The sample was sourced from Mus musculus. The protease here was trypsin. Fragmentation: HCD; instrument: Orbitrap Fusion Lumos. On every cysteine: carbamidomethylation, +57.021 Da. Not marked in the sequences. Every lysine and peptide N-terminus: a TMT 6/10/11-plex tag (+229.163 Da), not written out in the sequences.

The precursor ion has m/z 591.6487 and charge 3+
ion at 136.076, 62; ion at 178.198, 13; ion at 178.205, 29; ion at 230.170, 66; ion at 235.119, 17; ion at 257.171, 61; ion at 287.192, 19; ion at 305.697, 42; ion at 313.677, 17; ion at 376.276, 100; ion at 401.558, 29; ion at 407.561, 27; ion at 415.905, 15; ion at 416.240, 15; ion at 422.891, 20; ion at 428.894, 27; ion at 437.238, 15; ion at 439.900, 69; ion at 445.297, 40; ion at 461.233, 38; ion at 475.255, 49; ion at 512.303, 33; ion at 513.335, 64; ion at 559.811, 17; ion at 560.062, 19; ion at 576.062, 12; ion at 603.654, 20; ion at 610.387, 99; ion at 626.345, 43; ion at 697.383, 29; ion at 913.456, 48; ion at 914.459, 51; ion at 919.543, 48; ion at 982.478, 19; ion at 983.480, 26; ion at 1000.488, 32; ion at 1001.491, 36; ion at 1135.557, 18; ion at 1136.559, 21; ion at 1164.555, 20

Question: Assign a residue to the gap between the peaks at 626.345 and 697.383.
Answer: The gap is 71.038, which matches alanine (A), residue mass 71.037.

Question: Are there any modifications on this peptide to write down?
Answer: No modification to report.

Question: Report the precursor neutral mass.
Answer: In daltons, 1771.924, from (m/z − 1.00728) × 3.

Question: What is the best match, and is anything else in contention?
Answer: GPQNATDSYPHK
Match confidence: secure, 99%
Other candidates: none in contention

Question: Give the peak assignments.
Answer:
- 136.076: immonium Y
- 230.170: tag ion
- 235.119: internal PH
- 257.171: y2++
- 287.192: b1
- 305.697: y3++
- 376.276: y1
- 512.303: b3
- 513.335: y2
- 610.387: y3
- 626.345: b4
- 697.383: b5
- 913.456: b7
- 914.459: b7 isotope
- 982.478: b8-H2O
- 1000.488: b8
- 1001.491: b8 isotope

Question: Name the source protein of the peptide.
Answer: Pleiotropic regulator 1 (Plrg1, Q922V4), residues 69 to 80.